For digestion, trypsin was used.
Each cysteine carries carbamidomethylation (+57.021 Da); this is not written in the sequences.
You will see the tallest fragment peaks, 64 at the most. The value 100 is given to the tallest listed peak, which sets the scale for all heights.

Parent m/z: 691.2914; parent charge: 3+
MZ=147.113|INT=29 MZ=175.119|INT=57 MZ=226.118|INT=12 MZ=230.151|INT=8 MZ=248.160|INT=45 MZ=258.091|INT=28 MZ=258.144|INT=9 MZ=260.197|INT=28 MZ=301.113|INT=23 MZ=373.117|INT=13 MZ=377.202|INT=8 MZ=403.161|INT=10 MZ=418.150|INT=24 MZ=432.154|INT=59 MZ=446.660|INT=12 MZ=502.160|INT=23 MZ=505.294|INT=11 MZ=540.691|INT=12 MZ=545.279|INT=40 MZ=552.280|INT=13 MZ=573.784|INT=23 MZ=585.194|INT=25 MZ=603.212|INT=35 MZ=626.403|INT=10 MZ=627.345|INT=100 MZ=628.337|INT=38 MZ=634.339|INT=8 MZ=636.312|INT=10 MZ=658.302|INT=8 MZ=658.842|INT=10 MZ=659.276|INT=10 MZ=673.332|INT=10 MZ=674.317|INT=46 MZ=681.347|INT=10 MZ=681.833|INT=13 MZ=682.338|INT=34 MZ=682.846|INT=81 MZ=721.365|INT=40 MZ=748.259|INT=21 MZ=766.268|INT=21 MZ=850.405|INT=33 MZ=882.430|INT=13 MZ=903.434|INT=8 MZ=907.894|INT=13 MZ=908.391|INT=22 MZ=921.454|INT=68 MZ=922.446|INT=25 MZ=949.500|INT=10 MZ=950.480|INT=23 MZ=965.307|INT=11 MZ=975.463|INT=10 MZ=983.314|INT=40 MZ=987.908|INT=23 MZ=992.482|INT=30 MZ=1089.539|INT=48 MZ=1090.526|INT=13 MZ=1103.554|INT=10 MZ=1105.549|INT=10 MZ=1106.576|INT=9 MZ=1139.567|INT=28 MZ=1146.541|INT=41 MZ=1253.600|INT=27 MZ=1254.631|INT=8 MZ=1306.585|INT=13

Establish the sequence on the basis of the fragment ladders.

With m/z 691.2914 and charge 3+, the precursor has a neutral mass of 2070.852 Da.

Starting from water plus a proton (19.018), the y series reads from the C-terminus:
y1 147.113: +128.095 = K
y2 248.160: +101.047 = T
y3 377.202: +129.042 = E
y4 505.294: +128.092 = K
y5 634.339: +129.045 = E
y6 721.365: +87.026 = S
y7 850.405: +129.040 = E
y8 921.454: +71.049 = A
y9 992.482: +71.028 = A
y10 1089.539: +97.057 = P
y12 1306.585: +217.046 = a gap that could be C(+57.02) + G
From the end of the y ladder to the whole peptide (MH+): 765.27 = an open gap

b series, N-terminal end first, starting from the mass of a proton (1.007):
b2 258.091: +257.084 = a gap that could be C(+57.02) + P, or E + Q
b3 373.117: +115.026 = D
b4 502.160: +129.043 = E
b5 603.212: +101.052 = T
b6 766.268: +163.056 = Y
b8 983.314: +217.046 = a gap that could be C(+57.02) + G

Together the steps give [gap 257.084]DETY[gap 217.046]PAAESEKETK, with each open stretch written as its mass.

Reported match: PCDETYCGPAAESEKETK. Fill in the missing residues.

257.084 = PC(cam) (calculated 257.083)
217.046 = C(cam)G (calculated 217.052)
Whole peptide: calculated 2070.851 Da, measured 2070.852.

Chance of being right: 0.99
Peak annotations: [(147.113, "y1"), (226.118, "internal GPA"), (230.151, "y2-H2O"), (248.160, "y2"), (258.091, "b2"), (258.144, "internal EK"), (373.117, "b3"), (377.202, "y3"), (502.160, "b4"), (505.294, "y4"), (545.279, "y10++"), (573.784, "y11++"), (585.194, "b5-H2O"), (603.212, "b5"), (634.339, "y5"), (721.365, "y6"), (748.259, "b6-H2O"), (766.268, "b6"), (850.405, "y7"), (903.434, "y8-H2O"), (907.894, "y16++"), (908.391, "y16++ iso1"), (921.454, "y8"), (965.307, "b8-H2O"), (975.463, "y9-NH3"), (983.314, "b8"), (987.908, "y17++"), (992.482, "y9"), (1089.539, "y10"), (1306.585, "y12")]